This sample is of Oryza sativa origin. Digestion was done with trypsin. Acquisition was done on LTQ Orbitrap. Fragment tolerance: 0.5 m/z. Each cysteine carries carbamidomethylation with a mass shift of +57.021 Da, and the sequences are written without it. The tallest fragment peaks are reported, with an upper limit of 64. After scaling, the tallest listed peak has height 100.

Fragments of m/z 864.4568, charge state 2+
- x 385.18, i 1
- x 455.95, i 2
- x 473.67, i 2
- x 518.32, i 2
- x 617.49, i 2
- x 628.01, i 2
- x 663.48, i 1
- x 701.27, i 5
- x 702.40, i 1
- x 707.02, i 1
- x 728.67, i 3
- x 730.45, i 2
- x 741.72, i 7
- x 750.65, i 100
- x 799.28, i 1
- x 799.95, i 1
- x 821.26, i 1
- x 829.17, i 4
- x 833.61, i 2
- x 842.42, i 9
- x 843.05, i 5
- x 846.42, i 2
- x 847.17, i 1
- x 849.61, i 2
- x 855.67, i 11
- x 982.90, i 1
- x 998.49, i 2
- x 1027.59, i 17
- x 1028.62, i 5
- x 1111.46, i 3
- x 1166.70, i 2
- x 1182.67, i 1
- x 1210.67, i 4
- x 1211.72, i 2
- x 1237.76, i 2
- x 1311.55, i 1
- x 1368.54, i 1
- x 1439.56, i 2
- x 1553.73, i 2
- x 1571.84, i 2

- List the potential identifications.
  [Acetyl]-ADSSAARPTVLVTGAGGR, probability 99%

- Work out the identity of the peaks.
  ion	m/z
b7	701.27
b7 isotope	702.40
y16(2+)	750.65
precursor-H2O(2+)	855.67
b10	998.49
y11	1027.59
y11 isotope	1028.62
b11	1111.46
b12	1210.67
b12 isotope	1211.72
y13-NH3	1237.76

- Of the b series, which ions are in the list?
  b7, b10, b11 and b12.

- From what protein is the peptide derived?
  Os03g0822200 protein (OSJNBb0081B07.22, B9F711), residues 2 to 19.

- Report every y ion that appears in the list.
  y11 and y16.